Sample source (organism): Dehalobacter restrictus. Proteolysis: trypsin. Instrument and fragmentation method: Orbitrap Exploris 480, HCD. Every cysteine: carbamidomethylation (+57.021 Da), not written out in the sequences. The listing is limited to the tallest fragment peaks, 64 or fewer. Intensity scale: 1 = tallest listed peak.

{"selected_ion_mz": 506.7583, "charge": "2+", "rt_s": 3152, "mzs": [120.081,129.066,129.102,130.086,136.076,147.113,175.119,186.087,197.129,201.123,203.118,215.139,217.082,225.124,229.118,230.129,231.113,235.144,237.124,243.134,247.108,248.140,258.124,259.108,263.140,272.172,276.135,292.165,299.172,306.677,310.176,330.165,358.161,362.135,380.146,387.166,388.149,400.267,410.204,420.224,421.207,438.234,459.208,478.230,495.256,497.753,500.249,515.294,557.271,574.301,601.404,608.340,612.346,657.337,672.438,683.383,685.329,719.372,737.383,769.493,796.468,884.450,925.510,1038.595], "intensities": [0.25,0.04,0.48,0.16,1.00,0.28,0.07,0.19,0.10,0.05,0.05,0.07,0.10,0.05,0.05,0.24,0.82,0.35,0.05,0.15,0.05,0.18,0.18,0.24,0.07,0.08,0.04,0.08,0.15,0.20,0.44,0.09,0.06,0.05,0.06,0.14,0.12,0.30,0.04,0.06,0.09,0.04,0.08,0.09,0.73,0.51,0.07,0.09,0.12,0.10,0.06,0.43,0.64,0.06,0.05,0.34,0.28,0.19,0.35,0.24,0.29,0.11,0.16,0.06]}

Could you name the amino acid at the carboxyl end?
Lysine, i.e. K.

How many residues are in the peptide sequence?
Peptide length = 8 residues.

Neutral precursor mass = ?
The value is 1011.502 Da, the product of (m/z − 1.00728) and 2.

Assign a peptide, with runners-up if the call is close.
QFELGQYK
P(correct): 0.99

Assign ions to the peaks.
{"147.113": "y1", "310.176": "y2", "438.234": "y3", "495.256": "y4", "608.340": "y5", "737.383": "y6", "884.450": "y7", "276.135": "b2", "129.102": "y1-H2O", "130.086": "y1-NH3", "292.165": "y2-H2O", "420.224": "y3-H2O", "421.207": "y3-NH3", "478.230": "y4-NH3", "719.372": "y6-H2O", "258.124": "b2-H2O", "259.108": "b2-NH3", "387.166": "b3-H2O", "388.149": "b3-NH3", "500.249": "b4-H2O", "557.271": "b5-H2O", "685.329": "b6-H2O", "248.140": "a2", "497.753": "parent-H2O++", "186.087": "internal GQ", "215.139": "internal EL-CO", "225.124": "internal EL-H2O", "243.134": "internal EL", "299.172": "internal LGQ", "120.081": "immonium F", "136.076": "immonium Y"}
Apparently also in the isolation window: VYTDLELAPDKPR (3+, m/z 506.27): y1 175.119, b2 263.140, y2 272.172, y3 400.267, y4 515.294, y5 612.346, y6 683.383, y7 796.468, y8 925.510, y9 1038.595